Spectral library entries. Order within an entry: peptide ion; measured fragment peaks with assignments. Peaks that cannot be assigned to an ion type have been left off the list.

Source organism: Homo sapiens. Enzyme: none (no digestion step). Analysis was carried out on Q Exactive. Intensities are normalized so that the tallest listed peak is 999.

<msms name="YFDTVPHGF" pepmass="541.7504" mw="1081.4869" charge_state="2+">
<x>136.075 166.086 283.144 311.140 360.167 439.209 457.218 754.350 772.360 919.430</x>
<ab>999 144 898 113 139 469 813 79 437 161</ab>
<annotation>"imm. Y" "y1" "a2" "b2" "y3" "y4-H2O" "y4" "y7-H2O" "y7" "y8"</annotation>
</msms>
ID confidence: confident, 99%